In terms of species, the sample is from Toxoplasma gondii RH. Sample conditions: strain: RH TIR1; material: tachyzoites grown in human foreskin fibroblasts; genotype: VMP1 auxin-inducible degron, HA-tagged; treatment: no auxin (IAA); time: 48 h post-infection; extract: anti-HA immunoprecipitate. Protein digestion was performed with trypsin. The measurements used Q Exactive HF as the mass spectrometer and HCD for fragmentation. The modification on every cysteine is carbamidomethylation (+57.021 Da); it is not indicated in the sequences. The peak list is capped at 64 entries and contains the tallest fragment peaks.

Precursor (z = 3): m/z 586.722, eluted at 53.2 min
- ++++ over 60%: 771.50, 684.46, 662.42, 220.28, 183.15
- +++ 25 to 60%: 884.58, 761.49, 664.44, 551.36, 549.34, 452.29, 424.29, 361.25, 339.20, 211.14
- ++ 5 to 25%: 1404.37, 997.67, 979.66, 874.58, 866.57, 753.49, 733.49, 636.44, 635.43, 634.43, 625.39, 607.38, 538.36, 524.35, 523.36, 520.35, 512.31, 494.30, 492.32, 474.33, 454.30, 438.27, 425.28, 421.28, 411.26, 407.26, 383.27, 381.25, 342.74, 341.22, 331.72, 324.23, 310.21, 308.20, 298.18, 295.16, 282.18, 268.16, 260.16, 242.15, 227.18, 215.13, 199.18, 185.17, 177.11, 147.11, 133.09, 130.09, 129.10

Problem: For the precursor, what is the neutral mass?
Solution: 1757.144 Da [(m/z − 1.00728) × 3].

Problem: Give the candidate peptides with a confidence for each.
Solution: PIPIAGLVLLSPLLTLK, 99%

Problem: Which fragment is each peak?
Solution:
y1-H2O 129.10
y1-NH3 130.09
y1 147.11
a2 183.15
internal-LL-CO 199.18
b2 211.14
internal-LL 227.18
internal-IAG 242.15
internal-PIA 282.18
internal-LSP 298.18
b3 308.20
internal-IPI 324.23
internal-PIAG 339.20
internal-AGLV 341.22
y6 2+ 342.74
y3 361.25
internal-GLVL 383.27
internal-LLSP 411.26
b4 421.28
internal-PLLT 425.28
internal-PIAGL 452.29
y4 474.33
b5 492.32
internal-PLLTL 538.36
b6 549.34
internal-PIAGLV 551.36
a7 634.43
b7 662.42
y6 684.46
y7-H2O 753.49
b8 761.49
y7 771.50
y8-H2O 866.57
b9 874.58
y8 884.58
y9-H2O 979.66
y9 997.67

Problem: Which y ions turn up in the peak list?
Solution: y1, y3, y4, y6, y7, y8 and y9.

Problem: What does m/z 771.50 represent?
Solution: The peak at m/z 771.50 is assigned to y7, which represents the last 7 residues (SPLLTLK), charge 1+.